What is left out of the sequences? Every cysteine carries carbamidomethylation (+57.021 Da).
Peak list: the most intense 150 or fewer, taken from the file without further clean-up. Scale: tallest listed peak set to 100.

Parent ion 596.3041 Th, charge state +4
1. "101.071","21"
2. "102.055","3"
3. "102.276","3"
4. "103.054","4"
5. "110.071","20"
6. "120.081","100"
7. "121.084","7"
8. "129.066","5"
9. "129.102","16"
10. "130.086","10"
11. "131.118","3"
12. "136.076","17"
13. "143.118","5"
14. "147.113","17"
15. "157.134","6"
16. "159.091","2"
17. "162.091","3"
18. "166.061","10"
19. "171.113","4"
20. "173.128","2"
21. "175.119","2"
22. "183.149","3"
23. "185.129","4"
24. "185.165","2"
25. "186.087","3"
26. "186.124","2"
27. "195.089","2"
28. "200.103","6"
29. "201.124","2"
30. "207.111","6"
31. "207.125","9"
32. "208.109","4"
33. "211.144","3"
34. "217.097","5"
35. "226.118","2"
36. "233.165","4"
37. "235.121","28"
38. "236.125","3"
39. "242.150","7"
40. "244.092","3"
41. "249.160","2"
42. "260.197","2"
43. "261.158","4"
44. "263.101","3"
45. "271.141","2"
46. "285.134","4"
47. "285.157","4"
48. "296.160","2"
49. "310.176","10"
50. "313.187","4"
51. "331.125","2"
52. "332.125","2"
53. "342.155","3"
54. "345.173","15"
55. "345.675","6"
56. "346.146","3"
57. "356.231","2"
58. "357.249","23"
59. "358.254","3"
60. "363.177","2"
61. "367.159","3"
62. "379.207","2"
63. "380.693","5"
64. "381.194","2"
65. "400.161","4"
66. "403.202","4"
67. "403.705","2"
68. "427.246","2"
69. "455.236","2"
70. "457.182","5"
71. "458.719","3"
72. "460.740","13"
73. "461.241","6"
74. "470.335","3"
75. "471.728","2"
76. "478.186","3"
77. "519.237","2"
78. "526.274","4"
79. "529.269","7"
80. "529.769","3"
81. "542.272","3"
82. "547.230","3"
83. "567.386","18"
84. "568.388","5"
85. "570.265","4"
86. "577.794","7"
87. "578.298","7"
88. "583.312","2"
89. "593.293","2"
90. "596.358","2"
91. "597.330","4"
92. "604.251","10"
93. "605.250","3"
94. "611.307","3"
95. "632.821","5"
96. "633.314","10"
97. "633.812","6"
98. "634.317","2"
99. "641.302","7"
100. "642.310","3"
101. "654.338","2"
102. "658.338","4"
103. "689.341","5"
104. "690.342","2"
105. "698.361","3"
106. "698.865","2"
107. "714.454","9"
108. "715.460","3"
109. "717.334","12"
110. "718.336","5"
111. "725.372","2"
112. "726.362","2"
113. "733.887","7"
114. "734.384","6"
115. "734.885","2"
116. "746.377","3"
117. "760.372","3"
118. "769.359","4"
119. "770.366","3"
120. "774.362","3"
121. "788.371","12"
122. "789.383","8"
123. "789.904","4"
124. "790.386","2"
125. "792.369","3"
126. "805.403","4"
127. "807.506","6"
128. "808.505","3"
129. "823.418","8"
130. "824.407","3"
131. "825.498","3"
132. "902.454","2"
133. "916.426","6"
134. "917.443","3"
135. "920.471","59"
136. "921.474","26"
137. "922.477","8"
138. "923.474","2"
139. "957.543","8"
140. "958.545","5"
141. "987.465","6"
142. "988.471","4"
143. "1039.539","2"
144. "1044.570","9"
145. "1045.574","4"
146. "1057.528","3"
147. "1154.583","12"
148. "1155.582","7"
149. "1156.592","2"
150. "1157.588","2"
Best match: FDFHGIAQALQPHPPESSLYK
Probability correct: 99%
Modifications: none
Formula: C111H160N28O31
Theoretical neutral mass: 2381.1804 Da
Precursor error: +2.9 ppm
Intensity explained: 67%
Bond coverage: 14 of 20
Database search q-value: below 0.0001
Measured neutral mass: 2381.187 Da
Peaks accounted for:
101.07 imm(Q)
102.06 imm(E)
110.07 imm(H)
120.08 imm(F)
121.08 imm(F) isotope
129.10 y1-H2O
130.09 y1-NH3
136.08 imm(Y)
143.12 int GI-CO
147.11 y1
157.13 int IA-CO
171.11 int GI
173.13 int SL-CO
185.13 int IA
195.09 int HG
200.10 int AQ
201.12 int SL
207.13 int PH-CO
226.12 int QP
235.12 int PH
236.13 int PH isotope
242.15 int LQ
263.10 b2
271.14 int AQA
285.13 int FH
310.18 y2
313.19 int IAQ
342.16 int FHG
363.18 int QPH
379.21 int HGIA
400.16 int DFH
455.24 int FHGI
457.18 int DFHG
458.72 b8++
460.74 y8++
461.24 y8++ isotope
519.24 a4
529.27 y9++
529.77 y9++ isotope
547.23 b4
577.79 y10++
578.30 y10++ isotope
604.25 b5
605.25 b5 isotope
611.31 int PPESSL
632.82 y11-H2O++
633.31 y11-NH3++
633.81 y11-NH3++ isotope
634.32 y11-NH3++ 2nd isotope
689.34 a6
690.34 a6 isotope
698.36 y12++
698.87 y12++ isotope
717.33 b6
718.34 b6 isotope
725.37 y13-NH3++
726.36 y6
733.89 y13++
734.38 y13++ isotope
734.89 y13++ 2nd isotope
760.37 a7
788.37 b7
805.40 y7-H2O
823.42 y7
902.45 y8-H2O
916.43 b8
920.47 y8
921.47 y8 isotope
922.48 y8 2nd isotope
923.47 y8 3rd isotope
987.47 b9
988.47 b9 isotope
1057.53 y9
1154.58 y10
1155.58 y10 isotope
1156.59 y10 2nd isotope
1157.59 y10 3rd isotope

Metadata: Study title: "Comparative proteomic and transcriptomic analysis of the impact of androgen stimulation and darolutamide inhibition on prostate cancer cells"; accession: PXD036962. The specimen is from Homo sapiens. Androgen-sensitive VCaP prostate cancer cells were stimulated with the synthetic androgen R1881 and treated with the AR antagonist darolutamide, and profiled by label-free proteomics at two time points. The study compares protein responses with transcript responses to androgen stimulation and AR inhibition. Sample conditions: strain: VCaP; material: prostate cancer cell line. Proteolytic enzyme: trypsin. The mass spectrometer used was Q Exactive Plus, with HCD as the fragmentation method.